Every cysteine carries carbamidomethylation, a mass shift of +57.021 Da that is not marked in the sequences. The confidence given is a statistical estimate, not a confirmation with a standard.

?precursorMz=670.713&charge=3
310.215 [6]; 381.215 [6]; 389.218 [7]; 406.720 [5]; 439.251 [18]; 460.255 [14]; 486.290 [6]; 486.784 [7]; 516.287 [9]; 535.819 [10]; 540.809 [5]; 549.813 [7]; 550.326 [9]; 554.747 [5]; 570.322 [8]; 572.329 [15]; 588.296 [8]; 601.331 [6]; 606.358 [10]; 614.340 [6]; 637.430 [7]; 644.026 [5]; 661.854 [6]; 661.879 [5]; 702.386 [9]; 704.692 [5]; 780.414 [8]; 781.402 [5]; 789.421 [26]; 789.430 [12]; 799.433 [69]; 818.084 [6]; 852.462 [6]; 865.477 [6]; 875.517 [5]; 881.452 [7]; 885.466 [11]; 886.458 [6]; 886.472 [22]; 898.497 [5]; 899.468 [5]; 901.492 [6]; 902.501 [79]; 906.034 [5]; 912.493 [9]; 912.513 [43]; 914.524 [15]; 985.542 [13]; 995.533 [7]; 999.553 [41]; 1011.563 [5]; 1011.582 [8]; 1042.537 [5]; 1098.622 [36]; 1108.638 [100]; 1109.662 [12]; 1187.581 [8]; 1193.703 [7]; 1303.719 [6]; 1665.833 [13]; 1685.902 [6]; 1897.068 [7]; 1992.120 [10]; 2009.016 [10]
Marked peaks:
389.218,y4
460.255,y5 +A
799.433,y8 +EPI
912.513,y9 +L
1011.582,y10 +V
1108.638,y11 +P
1897.068,y18
789.421,b7
902.501,b8 +L
999.553,b9 +P
1098.622,b10 +V
549.813,b10(2+)
606.358,b11(2+) +L
885.466,b8-17
540.809,b10-18(2+)
1193.703,b11-18
661.879,b12-18(2+)
310.215,int LPV
Candidates, best first:
#1 ISSMKELLPVLEPIAQGGK - 90%
Mods: none; Formula: C90H156N22O27S; Neutral mass: 2009.117 Da

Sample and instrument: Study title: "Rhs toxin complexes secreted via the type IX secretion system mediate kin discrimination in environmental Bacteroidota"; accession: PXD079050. Species: Chryseobacterium nematophagum. Conditions of this sample: material: culture supernatant (secreted proteins); time: overnight culture; extract: TCA precipitation. Enzymatic digestion was performed using trypsin. Acquisition instrument: timsTOF HT.